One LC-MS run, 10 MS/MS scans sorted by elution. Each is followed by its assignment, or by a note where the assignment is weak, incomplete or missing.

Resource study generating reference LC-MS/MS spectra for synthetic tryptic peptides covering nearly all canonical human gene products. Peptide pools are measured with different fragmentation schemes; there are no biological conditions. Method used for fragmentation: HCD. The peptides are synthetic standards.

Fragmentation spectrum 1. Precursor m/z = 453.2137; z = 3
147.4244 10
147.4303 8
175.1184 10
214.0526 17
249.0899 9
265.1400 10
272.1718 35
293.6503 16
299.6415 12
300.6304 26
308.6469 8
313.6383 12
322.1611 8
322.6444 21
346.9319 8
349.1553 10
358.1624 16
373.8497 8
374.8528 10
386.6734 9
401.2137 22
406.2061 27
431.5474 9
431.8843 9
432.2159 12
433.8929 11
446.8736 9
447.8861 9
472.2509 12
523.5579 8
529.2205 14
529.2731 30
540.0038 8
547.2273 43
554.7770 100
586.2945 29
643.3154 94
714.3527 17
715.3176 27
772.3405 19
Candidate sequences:
1) ERC(cam)TPAGGGAEPR (near certain, 99%)
Fragment ions: y1 (175.1184), y2 (272.1718), y3 (401.2137), y4 (472.2509), y5 (529.2731), y5(2+) (265.1400), y6 (586.2945), y6(2+) (293.6503), y7 (643.3154), y7(2+) (322.1611), y8 (714.3527), y9(2+) (406.2061), b4 (547.2273), b5(2+) (322.6444), b6 (715.3176), b6(2+) (358.1624), b7 (772.3405), b7(2+) (386.6734), b4-18 (529.2205), b5-18(2+) (313.6383), b6-18(2+) (349.1553)

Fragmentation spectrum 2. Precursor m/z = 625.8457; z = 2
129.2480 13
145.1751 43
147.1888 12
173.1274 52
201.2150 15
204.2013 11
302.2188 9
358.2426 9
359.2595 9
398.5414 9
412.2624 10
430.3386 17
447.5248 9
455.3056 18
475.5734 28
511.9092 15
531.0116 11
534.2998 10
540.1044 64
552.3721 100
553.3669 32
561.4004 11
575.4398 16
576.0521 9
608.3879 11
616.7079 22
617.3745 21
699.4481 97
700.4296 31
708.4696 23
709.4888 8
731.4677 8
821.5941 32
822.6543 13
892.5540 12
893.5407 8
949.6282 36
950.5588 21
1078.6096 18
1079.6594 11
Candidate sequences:
1) TAEGALRPPPGGK (toss-up, 60%)
Fragment ions: y9 (892.5540), y11 (1078.6096)

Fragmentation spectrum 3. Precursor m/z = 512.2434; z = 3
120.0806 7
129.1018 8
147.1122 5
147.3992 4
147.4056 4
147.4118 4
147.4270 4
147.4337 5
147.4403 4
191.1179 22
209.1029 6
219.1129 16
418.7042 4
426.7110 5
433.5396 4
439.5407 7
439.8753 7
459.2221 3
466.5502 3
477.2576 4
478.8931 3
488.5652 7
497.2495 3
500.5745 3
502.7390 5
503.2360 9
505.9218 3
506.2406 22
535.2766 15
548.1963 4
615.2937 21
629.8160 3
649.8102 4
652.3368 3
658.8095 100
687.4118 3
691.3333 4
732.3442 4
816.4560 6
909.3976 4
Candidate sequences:
1) AFSC(cam)GSDLTRHQR (very likely, 90%)
Fragment ions: y9(2+) (535.2766), y10(2+) (615.2937), y11(2+) (658.8095), y11(3+) (439.5407), y12(2+) (732.3442), y12(3+) (488.5652), b2 (219.1129), y11-18(2+) (649.8102), a2 (191.1179), p-18(3+) (506.2406), F immonium (120.0806), y11(3+) M+1 (439.8753)

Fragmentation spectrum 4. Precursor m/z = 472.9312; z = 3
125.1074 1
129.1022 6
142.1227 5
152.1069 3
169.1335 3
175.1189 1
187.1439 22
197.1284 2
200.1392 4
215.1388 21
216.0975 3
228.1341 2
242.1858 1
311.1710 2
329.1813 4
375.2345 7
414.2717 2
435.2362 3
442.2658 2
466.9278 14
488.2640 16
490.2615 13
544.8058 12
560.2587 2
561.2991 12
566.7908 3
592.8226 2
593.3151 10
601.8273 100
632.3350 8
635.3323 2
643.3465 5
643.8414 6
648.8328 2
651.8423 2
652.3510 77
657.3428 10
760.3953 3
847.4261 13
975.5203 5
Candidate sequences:
1) LTNIKSQAADSLR (near certain, 99%)
Fragment ions: y1 (175.1189), y3 (375.2345), y4 (490.2615), y5 (561.2991), y6 (632.3350), y7 (760.3953), y8 (847.4261), y9 (975.5203), y9(2+) (488.2640), y10(2+) (544.8058), y11(2+) (601.8273), y12(2+) (652.3510), y12(3+) (435.2362), b2 (215.1388), b3 (329.1813), b4 (442.2658), y11-18(2+) (592.8226), y11-17(2+) (593.3151), y12-18(2+) (643.3465), y12-17(2+) (643.8414), b2-18 (197.1284), b3-18 (311.1710), a2 (187.1439), a4 (414.2717), p-18(3+) (466.9278), internal NI-28 (200.1392), internal TN (216.0975), internal NI (228.1341), internal IK (242.1858)

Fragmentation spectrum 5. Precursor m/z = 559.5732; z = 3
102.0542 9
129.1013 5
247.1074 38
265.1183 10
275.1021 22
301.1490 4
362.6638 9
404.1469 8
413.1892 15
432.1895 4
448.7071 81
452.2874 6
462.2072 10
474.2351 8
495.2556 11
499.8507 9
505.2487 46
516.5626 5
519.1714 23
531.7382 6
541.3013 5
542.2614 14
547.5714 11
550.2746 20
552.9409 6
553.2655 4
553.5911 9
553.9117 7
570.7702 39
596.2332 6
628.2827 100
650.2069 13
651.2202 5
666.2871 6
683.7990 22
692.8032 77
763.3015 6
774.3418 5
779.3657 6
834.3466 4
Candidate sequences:
1) EYEDMIATKC(cam)TC(cam)R (near certain, 99%)
Fragment ions: y4 (596.2332), y5(2+) (362.6638), y6(2+) (413.1892), y7(2+) (448.7071), y8(2+) (505.2487), y9(2+) (570.7702), y10(2+) (628.2827), y11(2+) (692.8032), y11(3+) (462.2072), y12(2+) (774.3418), y12(3+) (516.5626), y11-18(2+) (683.7990), b2-18 (275.1021), b3-18 (404.1469), b4-18 (519.1714), b5-18 (650.2069), b6-18 (763.3015), a1 (102.0542), a2 (265.1183)

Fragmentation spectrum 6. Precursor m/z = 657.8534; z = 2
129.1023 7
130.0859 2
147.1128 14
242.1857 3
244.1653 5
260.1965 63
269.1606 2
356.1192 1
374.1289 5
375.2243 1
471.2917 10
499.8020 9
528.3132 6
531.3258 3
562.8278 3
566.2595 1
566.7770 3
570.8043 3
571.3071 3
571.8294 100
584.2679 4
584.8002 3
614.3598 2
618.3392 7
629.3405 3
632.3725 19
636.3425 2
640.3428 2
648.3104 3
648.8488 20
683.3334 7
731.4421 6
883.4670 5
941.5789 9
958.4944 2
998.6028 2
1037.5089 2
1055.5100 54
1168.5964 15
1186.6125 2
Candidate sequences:
1) GDSGGPLVTRDLK (near certain, 99%)
Fragment ions: y1 (147.1128), y2 (260.1965), y3 (375.2243), y4 (531.3258), y5 (632.3725), y6 (731.4421), y8 (941.5789), y8(2+) (471.2917), y9 (998.6028), y9(2+) (499.8020), y10(2+) (528.3132), y11(2+) (571.8294), y12(2+) (629.3405), b5 (374.1289), b7 (584.2679), b8 (683.3334), b11 (1055.5100), b12 (1168.5964), b12(2+) (584.8002), y1-18 (129.1023), y1-17 (130.0859), y2-18 (242.1857), y5-18 (614.3598), y11-18(2+) (562.8278), b5-18 (356.1192), b7-18 (566.2595), b11-18 (1037.5089), p-18(2+) (648.8488)

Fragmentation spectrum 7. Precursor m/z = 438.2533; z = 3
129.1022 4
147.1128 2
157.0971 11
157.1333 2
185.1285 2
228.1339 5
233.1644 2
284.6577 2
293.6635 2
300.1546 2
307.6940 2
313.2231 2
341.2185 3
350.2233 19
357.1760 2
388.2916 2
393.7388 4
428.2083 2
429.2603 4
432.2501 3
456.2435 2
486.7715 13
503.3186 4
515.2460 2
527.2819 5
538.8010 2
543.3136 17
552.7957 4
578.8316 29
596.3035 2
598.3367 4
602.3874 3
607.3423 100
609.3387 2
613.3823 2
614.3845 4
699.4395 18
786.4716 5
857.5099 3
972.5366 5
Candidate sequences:
1) VGALDASPVDLKK (near certain, 99%)
Fragment ions: y1 (147.1128), y3 (388.2916), y4 (503.3186), y5 (602.3874), y6 (699.4395), y6(2+) (350.2233), y7 (786.4716), y7(2+) (393.7388), y8 (857.5099), y8(2+) (429.2603), y9 (972.5366), y9(2+) (486.7715), y10(2+) (543.3136), y11(2+) (578.8316), y12(2+) (607.3423), b2 (157.0971), b3 (228.1339), b4 (341.2185), b5 (456.2435), b6 (527.2819), y12-18(2+) (598.3367), b7-18 (596.3035), a2 (129.1022), a4 (313.2231), p-18(3+) (432.2501), internal AL-28 (157.1333), internal AL (185.1285), internal ALD (300.1546), internal GALD (357.1760)

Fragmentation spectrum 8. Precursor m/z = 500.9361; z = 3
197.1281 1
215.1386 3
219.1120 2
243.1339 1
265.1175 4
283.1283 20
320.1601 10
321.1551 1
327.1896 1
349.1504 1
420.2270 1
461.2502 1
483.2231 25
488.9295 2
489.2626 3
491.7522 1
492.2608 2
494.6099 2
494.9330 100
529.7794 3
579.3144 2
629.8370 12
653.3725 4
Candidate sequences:
1) EITVHFWNGKAAK (very likely, 90%)
Fragment ions: y8(2+) (461.2502), y9(2+) (529.7794), y10(2+) (579.3144), y11(2+) (629.8370), y11(3+) (420.2270), b2 (243.1339), a2 (215.1386), p-18(3+) (494.9330)

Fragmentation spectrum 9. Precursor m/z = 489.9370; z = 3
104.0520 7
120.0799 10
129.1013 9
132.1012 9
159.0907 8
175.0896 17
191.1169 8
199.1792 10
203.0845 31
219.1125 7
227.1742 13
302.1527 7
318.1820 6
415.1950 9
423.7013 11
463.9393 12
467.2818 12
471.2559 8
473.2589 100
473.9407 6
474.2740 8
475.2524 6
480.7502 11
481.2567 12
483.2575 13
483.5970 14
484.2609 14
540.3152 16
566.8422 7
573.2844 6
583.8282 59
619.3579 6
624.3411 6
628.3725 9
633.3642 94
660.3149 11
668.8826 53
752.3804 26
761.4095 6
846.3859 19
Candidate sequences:
1) MAVSFLSQSKTIR (very likely, 90%)
Fragment ions: y9(2+) (540.3152), y10(2+) (583.8282), y11(2+) (633.3642), y12(2+) (668.8826), b2 (203.0845), b3 (302.1527), a2 (175.0896), p-17(3+) (484.2609), M immonium (104.0520), F immonium (120.0799)

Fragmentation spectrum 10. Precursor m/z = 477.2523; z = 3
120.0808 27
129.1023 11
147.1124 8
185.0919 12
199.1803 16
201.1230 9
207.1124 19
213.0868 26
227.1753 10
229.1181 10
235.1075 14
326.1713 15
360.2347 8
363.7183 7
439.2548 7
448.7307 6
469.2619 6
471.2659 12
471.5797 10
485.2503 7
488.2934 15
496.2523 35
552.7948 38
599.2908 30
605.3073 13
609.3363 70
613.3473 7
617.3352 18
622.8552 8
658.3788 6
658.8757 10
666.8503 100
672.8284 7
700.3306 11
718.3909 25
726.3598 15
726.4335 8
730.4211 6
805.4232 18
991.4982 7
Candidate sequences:
1) PDLITC(cam)LEQGRK (near certain, 99%)
Fragment ions: y1 (147.1124), y3 (360.2347), y4 (488.2934), y5 (617.3352), y6 (730.4211), y8 (991.4982), y8(2+) (496.2523), y9(2+) (552.7948), y10(2+) (609.3363), y11(2+) (666.8503), b2 (213.0868), b3 (326.1713), b4 (439.2548), b6 (700.3306), y1-18 (129.1023), y4-17 (471.2659), a2 (185.0919), p-17(3+) (471.5797), internal LI-28 (199.1803), internal DL-28 (201.1230), internal LI (227.1753), internal DL (229.1181)